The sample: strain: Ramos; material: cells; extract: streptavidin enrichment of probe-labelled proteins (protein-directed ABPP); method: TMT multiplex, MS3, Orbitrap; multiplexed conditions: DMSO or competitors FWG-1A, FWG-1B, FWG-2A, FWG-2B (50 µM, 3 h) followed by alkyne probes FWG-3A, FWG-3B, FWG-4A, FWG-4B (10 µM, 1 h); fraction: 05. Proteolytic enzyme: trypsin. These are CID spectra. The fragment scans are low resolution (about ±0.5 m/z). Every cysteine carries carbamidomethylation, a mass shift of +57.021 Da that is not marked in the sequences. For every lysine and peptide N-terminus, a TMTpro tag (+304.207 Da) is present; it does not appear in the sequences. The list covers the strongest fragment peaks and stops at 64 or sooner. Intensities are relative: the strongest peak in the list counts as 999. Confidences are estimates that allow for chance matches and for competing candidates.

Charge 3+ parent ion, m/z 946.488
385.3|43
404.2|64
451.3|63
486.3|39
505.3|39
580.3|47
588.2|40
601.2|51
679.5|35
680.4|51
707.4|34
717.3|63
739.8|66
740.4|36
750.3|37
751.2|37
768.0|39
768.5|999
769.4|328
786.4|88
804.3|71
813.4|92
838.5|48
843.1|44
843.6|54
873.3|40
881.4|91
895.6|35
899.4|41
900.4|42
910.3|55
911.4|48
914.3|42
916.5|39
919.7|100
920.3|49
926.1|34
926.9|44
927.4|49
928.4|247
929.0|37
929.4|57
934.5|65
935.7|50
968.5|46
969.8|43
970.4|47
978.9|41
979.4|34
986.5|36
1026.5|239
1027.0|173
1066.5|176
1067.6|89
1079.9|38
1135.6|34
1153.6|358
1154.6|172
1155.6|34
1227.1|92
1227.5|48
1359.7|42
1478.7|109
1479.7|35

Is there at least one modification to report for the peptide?
No modifications to list.

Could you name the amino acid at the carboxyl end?
R, arginine.

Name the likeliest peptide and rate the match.
VTFGEDLSPEVFDESLPANTPLR, 0.99

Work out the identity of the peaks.
385.3 is y3; 486.3 is y4; 768.5 is y7; 881.4 is y8; 968.5 is y9; 1359.7 is y12; 680.4 is y12^2; 843.1 is y15^2; 404.2 is b1; 505.3 is b2; 838.5 is b5; 1066.5 is b7; 1153.6 is b8; 1478.7 is b11; 739.8 is b11^2; 813.4 is b12^2; 978.9 is b15^2; 1227.1 is b20^2; 1135.6 is b8-18; 1026.5 is b16-18^2; 769.4 is y7+i; 1067.6 is b7+i; 1154.6 is b8+i; 1479.7 is b11+i

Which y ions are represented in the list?
y3, y4, y7, y8, y9, y12 and y15.

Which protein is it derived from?
Cell division cycle-associated protein 2 (CDCA2, Q69YH5), residues 393 to 415.

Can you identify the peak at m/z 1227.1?
The peak at m/z 1227.1 is assigned to b20^2, which represents the first 20 residues (VTFGEDLSPEVFDESLPANT), charge 2+.

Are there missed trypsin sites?
No.